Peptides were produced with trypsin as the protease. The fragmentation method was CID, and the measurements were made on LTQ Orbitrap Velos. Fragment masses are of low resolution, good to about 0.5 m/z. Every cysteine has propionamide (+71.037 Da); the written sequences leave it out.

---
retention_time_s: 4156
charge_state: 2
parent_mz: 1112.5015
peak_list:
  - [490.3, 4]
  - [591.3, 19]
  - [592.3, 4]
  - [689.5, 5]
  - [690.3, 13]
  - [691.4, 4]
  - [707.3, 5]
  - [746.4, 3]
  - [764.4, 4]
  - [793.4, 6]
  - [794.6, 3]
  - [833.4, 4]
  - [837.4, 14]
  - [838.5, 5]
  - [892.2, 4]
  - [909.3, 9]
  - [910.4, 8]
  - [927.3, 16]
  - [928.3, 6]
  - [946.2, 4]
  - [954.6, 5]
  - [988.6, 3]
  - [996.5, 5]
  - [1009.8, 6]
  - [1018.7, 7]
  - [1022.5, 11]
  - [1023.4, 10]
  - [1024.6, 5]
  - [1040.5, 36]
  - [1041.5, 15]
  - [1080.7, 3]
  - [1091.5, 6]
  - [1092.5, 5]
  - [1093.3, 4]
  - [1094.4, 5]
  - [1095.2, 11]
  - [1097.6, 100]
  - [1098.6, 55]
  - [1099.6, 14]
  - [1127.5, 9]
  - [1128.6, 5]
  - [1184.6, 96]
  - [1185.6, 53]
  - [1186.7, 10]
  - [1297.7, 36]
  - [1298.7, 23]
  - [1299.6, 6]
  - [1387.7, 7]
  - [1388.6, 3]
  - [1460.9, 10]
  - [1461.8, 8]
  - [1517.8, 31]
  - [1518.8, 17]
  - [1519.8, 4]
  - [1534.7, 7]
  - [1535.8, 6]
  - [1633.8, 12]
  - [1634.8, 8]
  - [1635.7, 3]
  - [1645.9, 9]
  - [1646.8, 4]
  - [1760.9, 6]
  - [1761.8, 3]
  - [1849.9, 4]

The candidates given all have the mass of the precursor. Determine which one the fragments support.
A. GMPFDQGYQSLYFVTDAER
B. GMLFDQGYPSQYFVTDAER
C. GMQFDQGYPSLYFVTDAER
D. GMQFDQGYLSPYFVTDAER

D; GMQFDQGYLSPYFVTDAER.

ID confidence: 99%
Assigned peaks: 1097.6 [y9], 1184.6 [y10], 1098.6 [y9 13C], 1185.6 [y10 13C], 1040.5 [b9], 1297.7 [y11], 1517.8 [y13], 1298.7 [y11 13C], 591.3 [y5], 1518.8 [y13 13C], 927.3 [b8], 1041.5 [b9 13C], 837.4 [y7], 690.3 [y6], 1633.8 [b14], 1022.5 [b9-H2O], 1460.9 [y12], 909.3 [b8-H2O], 1645.9 [y14], 1127.5 [b10], 1634.8 [b14 13C], 1461.8 [y12 13C], 1018.7 [y17++], 1387.7 [b12], 1534.7 [b13], 928.3 [b8 13C], 1760.9 [y15], 1535.8 [b13 13C], 954.6 [y16++], 1128.6 [b10 13C], 707.3 [b6], 838.5 [y7 13C], 490.3 [y4], 592.3 [y5 13C], 1646.8 [y14 13C], 764.4 [b7], 691.4 [y6 13C], 1849.9 [b16], 1080.7 [y9-NH3], 1388.6 [b12 13C], 746.4 [b7-H2O], 1761.8 [y15 13C]